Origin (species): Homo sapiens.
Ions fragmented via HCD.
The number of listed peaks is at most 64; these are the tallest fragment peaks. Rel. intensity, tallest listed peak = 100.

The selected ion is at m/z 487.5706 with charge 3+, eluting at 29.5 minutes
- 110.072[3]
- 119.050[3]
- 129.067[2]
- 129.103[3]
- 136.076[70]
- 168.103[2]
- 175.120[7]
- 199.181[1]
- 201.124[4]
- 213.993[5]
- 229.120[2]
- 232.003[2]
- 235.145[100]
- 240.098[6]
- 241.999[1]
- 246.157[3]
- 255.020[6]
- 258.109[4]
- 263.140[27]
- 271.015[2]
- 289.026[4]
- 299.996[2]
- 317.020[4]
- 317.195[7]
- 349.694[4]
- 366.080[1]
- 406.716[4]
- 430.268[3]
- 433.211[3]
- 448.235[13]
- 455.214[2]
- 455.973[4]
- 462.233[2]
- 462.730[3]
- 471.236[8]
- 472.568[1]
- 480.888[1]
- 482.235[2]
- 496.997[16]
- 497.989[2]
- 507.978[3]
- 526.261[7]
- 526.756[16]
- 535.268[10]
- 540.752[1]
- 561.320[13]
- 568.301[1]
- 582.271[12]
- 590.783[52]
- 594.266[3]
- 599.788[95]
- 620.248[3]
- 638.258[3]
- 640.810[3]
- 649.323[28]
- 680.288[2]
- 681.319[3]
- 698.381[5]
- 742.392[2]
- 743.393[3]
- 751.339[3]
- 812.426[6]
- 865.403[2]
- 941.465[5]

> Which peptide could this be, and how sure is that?
YVEQENHLMAAR
Match confidence: confident

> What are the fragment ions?
* 110.072 = immonium H
* 136.076 = immonium Y
* 175.120 = y1
* 201.124 = VE-CO internal
* 229.120 = VE internal
* 235.145 = a2
* 240.098 = EQ-H2O internal
* 246.157 = y2
* 258.109 = EQ internal
* 263.140 = b2
* 317.195 = y3
* 349.694 = y6 2+
* 406.716 = y7 2+
* 448.235 = y4
* 462.233 = y8-H2O 2+
* 462.730 = y8-H2O 2+ isotope
* 471.236 = y8 2+
* 526.261 = y9-H2O 2+
* 526.756 = y9-NH3 2+
* 535.268 = y9 2+
* 561.320 = y5
* 590.783 = y10-H2O 2+
* 599.788 = y10 2+
* 640.810 = y11-NH3 2+
* 649.323 = y11 2+
* 698.381 = y6
* 812.426 = y7
* 941.465 = y8

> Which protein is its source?
Pre-mRNA-processing factor 39 (PRPF39, Q86UA1), residues 104 to 115.

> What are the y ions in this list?
y1, y2, y3, y4, y5, y6, y7, y8, y9, y10 and y11.

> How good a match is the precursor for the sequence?
The calculated m/z equals 487.5699; accordingly, the error equals +1.5 ppm.